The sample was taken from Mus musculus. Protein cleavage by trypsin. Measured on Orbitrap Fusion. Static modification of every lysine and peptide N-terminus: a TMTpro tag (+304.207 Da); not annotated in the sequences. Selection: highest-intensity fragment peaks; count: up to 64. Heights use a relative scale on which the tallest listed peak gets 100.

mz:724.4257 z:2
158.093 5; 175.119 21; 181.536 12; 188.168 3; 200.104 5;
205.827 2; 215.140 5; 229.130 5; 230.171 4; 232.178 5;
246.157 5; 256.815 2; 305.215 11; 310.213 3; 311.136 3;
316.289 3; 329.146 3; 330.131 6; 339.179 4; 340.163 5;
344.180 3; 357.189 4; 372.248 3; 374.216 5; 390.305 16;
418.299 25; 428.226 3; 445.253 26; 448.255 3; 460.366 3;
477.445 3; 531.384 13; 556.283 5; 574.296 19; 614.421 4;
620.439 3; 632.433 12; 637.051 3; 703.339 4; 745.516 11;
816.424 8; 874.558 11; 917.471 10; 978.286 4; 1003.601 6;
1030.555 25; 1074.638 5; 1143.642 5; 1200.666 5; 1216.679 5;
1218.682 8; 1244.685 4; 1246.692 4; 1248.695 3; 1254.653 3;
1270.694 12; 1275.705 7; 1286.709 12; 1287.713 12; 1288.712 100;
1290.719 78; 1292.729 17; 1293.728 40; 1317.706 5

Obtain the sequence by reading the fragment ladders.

Given a precursor m/z of 724.4257 and a charge of 2+, the neutral mass equals 1446.837 Da.

y ions: C-terminus first, starting mass water plus a proton (19.018):
y1 175.119: +156.101 = R
y2 246.157: +71.038 = A
y3 374.216: +128.059 = Q
y4 445.253: +71.037 = A
y5 574.296: +129.043 = E
y6 703.339: +129.043 = E
y7 816.424: +113.085 = L/I
y8 917.471: +101.047 = T
y9 1030.555: +113.084 = L/I
The whole peptide (MH+) lies 417.29 above the last y ion, matching L/I with the terminal +304.21

b ladder (N-terminus first), start = proton (1.007):
b1 418.299: +417.292 = L/I with the terminal +304.21
b2 531.384: +113.085 = L/I
b3 632.433: +101.049 = T
b4 745.516: +113.083 = L/I
b5 874.558: +129.042 = E
b6 1003.601: +129.043 = E
b7 1074.638: +71.037 = A
What remains between the final b ion and the whole peptide (MH+, less water)? 355.20 = a stretch of undetermined residues

Match = LLTLEEAQAR, mass (calc.) = 1446.837 Da. The steps do not tell L from I, so the letters chosen there are not shown by the ladders.

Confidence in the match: 99%
Fragment annotation: y4 at 445.253 | b1 at 418.299 | y9 at 1030.555 | y1 at 175.119 | y5 at 574.296 | a1 at 390.305 | b2 at 531.384 | b3 at 632.433 | whole tag at 305.215 | b4 at 745.516 | b5 at 874.558 | y8 at 917.471 | y7 at 816.424 | b6 at 1003.601 | internal-EEA at 330.131 | b7 at 1074.638 | y1-NH3 at 158.093 | y2-NH3 at 229.130 | y5-H2O at 556.283 | y2 at 246.157 | y3 at 374.216 | y6 at 703.339 | b3-H2O at 614.421 | y3-NH3 at 357.189 | internal-EAQ at 329.146 | internal-EAQ-H2O at 311.136 | internal-TLE at 344.180 | y4-NH3 at 428.226